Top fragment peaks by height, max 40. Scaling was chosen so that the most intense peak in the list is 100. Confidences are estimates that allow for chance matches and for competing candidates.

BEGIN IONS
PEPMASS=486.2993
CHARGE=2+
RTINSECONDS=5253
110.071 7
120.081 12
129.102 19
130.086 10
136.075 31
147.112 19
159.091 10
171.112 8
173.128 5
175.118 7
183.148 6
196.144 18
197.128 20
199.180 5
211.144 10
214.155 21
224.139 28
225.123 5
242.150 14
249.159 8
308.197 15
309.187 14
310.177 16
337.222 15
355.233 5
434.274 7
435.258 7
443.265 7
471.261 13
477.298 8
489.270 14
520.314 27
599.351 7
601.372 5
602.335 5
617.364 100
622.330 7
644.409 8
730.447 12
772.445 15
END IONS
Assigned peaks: 147.112 = y1 | 310.177 = y2 | 520.314 = y4 | 617.364 = y5 | 309.187 = y5++ | 730.447 = y6 | 242.150 = b2 | 355.233 = b3 | 129.102 = y1-H2O | 130.086 = y1-NH3 | 224.139 = b2-H2O | 225.123 = b2-NH3 | 337.222 = b3-H2O | 434.274 = b4-H2O | 435.258 = b4-NH3 | 644.409 = b6-H2O | 214.155 = a2 | 477.298 = precursor-H2O++ | 183.148 = int(IP-CO) | 211.144 = int(IP) | 308.197 = int(IPP) | 471.261 = int(PPLY) | 136.075 = imm(Y)
Interpretation: QLIPPLYK (0.98)
Modifications: none | Calculated monoisotopic mass: 970.5852 Da | Precursor error: -1.1 ppm | Intensity explained: 72% | Backbone bonds with an ion: 5 of 7 | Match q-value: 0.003 | Source protein: Formimidoyltransferase-cyclodeaminase (DPMN_065497, A0A9D3YTN5) | Observed mass: 970.584 Da

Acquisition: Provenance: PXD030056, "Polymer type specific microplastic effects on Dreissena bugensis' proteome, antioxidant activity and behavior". The sample analysed here came from Dreissena rostriformis bugensis. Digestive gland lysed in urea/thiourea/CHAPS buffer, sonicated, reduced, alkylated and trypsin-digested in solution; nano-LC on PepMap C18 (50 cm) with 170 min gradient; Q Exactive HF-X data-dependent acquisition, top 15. Sample details: material: digestive gland. Enzyme: trypsin. Measurements were performed with Q Exactive HF-X as the instrument.